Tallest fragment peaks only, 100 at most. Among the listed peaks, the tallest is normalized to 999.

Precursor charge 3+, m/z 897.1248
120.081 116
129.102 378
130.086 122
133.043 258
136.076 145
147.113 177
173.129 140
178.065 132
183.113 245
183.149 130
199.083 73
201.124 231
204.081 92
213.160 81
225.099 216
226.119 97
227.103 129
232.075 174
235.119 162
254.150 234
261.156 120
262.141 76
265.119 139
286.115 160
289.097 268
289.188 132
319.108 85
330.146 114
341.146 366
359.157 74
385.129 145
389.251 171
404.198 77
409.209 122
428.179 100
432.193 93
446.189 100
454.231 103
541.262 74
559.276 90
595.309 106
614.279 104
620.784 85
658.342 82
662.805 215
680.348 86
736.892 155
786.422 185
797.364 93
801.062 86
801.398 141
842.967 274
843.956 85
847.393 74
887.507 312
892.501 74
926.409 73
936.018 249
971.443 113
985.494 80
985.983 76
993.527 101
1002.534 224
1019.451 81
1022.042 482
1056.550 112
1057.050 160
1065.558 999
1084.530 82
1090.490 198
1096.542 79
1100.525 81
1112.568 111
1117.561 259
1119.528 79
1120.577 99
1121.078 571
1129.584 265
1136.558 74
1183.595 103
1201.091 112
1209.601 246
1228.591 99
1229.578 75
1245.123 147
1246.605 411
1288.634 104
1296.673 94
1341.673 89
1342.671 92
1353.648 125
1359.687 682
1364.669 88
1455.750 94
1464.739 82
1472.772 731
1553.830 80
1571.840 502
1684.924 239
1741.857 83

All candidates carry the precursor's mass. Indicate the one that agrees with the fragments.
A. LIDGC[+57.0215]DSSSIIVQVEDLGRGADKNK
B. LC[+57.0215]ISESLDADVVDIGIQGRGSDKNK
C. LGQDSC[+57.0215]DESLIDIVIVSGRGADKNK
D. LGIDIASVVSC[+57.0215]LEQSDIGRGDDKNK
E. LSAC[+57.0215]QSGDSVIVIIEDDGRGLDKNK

Answer: E (LSAC[+57.0215]QSGDSVIVIIEDDGRGLDKNK). Matched ions (b and y): 5 for A, 4 for B, 4 for C, 7 for D and 26 for E.

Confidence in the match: 99%
Fragment matches:
- 129.102: y1-H2O
- 130.086: y1-NH3
- 133.043: imm. C(cam)
- 147.113: y1
- 173.129: a2
- 183.113: b2-H2O
- 201.124: b2
- 204.081: AC[+57.0215]-CO internal
- 213.160: VI internal
- 232.075: AC[+57.0215] internal
- 254.150: b3-H2O
- 261.156: y2
- 289.097: C[+57.0215]Q internal
- 319.108: SAC[+57.0215] internal
- 359.157: GDSV internal
- 389.251: y3
- 404.198: a4
- 432.193: b4
- 680.348: y12²⁺
- 736.892: y13²⁺
- 786.422: y14²⁺
- 842.967: y15²⁺
- 887.507: y8
- 892.501: y16²⁺
- 936.018: y17²⁺
- 993.527: y18²⁺
- 1002.534: y9
- 1022.042: y19²⁺
- 1056.550: y20-H2O²⁺
- 1057.050: y20-NH3²⁺
- 1065.558: y20²⁺
- 1084.530: b21-H2O²⁺
- 1117.561: y10
- 1120.577: y21-H2O²⁺
- 1121.078: y21-NH3²⁺
- 1129.584: y21²⁺
- 1201.091: y22-NH3²⁺
- 1209.601: y22²⁺
- 1228.591: y11-H2O
- 1229.578: y11-NH3
- 1245.123: y23²⁺
- 1246.605: y11
- 1288.634: y24²⁺
- 1341.673: y12-H2O
- 1342.671: y12-NH3
- 1359.687: y12
- 1455.750: y13-NH3
- 1472.772: y13
- 1553.830: y14-H2O
- 1571.840: y14
- 1684.924: y15